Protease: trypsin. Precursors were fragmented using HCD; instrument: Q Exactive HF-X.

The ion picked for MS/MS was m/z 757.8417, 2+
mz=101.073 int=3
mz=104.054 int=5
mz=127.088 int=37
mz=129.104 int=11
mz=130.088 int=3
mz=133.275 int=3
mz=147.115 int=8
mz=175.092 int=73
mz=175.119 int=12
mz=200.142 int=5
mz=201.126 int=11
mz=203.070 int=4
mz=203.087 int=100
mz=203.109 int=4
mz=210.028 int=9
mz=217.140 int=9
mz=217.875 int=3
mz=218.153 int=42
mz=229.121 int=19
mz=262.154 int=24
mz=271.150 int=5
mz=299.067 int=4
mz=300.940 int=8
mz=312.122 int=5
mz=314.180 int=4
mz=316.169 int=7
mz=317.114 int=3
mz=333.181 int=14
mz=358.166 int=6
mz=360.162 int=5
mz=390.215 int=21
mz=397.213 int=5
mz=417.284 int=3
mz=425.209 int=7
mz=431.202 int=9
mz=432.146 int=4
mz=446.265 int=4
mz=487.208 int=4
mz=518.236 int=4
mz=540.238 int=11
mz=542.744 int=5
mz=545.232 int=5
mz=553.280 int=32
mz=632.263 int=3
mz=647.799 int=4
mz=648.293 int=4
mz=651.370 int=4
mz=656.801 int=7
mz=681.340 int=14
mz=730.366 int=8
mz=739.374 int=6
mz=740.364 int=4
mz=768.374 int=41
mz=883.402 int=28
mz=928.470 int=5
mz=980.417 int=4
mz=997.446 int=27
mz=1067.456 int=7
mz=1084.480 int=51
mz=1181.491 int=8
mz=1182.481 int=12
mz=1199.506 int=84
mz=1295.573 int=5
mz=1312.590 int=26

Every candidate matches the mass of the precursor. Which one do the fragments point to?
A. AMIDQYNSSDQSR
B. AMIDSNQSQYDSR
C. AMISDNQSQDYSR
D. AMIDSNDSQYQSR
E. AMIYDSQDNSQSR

AMIDSNDSQYQSR, listed as D. Matched b and y ion counts: 11 for A, 15 for B, 13 for C, 17 for D and 8 for E.

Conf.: 0.99
Identified fragments: y1 (175.119), y2 (262.154), y3 (390.215), y4 (553.280), y5 (681.340), y6 (768.374), y7 (883.402), y8 (997.446), y9 (1084.480), y9(2+) (542.744), y10 (1199.506), y11 (1312.590), y11(2+) (656.801), b2 (203.087), b3 (316.169), b4 (431.202), b5 (518.236), y8-17 (980.417), y9-17 (1067.456), y10-18 (1181.491), y10-17 (1182.481), y11-17 (1295.573), y11-18(2+) (647.799), y11-17(2+) (648.293), a2 (175.092), int. ID-28 (201.126), int. DS (203.070), int. ID (229.121), int. DSN (317.114), int. MID (360.162), immonium Q (101.073), immonium M (104.054)